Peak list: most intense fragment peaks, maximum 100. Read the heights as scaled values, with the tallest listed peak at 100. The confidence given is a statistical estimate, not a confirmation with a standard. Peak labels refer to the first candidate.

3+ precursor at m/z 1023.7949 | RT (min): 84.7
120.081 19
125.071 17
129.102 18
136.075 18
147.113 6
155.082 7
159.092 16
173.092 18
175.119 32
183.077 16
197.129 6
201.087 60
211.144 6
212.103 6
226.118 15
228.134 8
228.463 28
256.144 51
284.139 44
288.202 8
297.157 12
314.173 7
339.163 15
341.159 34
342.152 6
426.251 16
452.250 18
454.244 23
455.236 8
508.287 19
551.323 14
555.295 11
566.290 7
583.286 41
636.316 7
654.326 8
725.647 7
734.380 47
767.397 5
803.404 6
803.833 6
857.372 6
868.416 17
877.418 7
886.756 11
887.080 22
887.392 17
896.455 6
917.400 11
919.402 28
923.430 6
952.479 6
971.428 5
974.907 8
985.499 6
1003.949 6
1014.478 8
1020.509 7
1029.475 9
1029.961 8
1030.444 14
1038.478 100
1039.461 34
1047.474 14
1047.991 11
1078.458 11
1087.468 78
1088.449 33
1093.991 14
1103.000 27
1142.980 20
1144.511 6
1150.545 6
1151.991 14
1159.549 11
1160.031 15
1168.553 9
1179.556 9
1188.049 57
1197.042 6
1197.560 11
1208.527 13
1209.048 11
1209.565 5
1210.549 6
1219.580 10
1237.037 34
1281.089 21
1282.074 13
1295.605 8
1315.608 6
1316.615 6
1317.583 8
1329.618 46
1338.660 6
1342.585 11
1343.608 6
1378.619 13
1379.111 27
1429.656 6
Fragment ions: 175.119 (y1 +R), 288.202 (y2 +L), 508.287 (y4 +GY), 734.380 (y6 +PE), 1317.583 (y10), 803.833 (y13++ +SSD), 917.400 (y15++ +VQ), 974.907 (y16++ +D), 1087.468 (y18++ +PQ), 1151.991 (y19++ +E), 1208.527 (y20++ +L), 1237.037 (y21++ +G), 1378.619 (y23++ +PW), 919.402 (y23+++), 201.087 (b2 +EA), 314.173 (b3 +L), 654.326 (b6 +PWG), 767.397 (b7 +L), 896.455 (b8 +E), 803.404 (y7-H3PO4), 1039.461 (y8-H2O), 868.416 (y15-H3PO4++), 1030.444 (y17-NH3++), 1038.478 (y18-H3PO4++), 1078.458 (y18-H2O++), 1103.000 (y19-H3PO4++), 1142.980 (y19-H2O++), 1159.549 (y20-H3PO4++), 1188.049 (y21-H3PO4++), 1281.089 (y22-H3PO4++), 1329.618 (y23-H3PO4++), 183.077 (b2-H2O), 636.316 (b6-H2O), 1219.580 (b11-NH3), 1342.585 (b24-H3PO4++), 173.092 (a2), 211.144 (LP internal), 226.118 (PQ internal), 228.134 (VQ internal), 256.144 (PW-CO internal), 284.139 (PW internal), 341.159 (PWG internal), 454.244 (LPWG internal), 583.286 (PWGLE internal), 136.075 (immonium Y), 159.092 (immonium W), 1379.111 (y23++ 13C)
Top candidate: EALPWGLEPQDVQSSDEMRS[Phospho]PEGYLR, 90%
Molecular formula: C129H198N35O48PS
Precursor mass error: +1.4 ppm
Matched intensity: 67%
From protein: Zinc finger protein 768 (ZNF768, Q9H5H4)
Protein positions: 4-29
Stretches of unproven order: E1-A2, P4-W5, P9-Q10, V12-Q13, S14-D16, E17-S20, P21-E22, G23-Y24

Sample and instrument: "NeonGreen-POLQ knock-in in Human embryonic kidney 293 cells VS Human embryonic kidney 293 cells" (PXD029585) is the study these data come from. Origin (species): Homo sapiens. Pull-down of endogenously NeonGreen-tagged DNA polymerase theta (Polθ) from nuclear extracts of HEK-293T knock-in cells to identify its binding partners, compared with the same beads incubated in extracts of untagged parental HEK cells. The study addresses how Polθ repairs DNA double-strand breaks in mitosis and interacts with homologous recombination proteins; three independent experiments were analysed. Recorded for this sample: strain: HEK-293T; material: nuclear extract; extract: mNeonGreen-Trap immunoprecipitation. Digestion protease: trypsin. The fragmentation method was HCD, and the measurements were made on Orbitrap Exploris 480.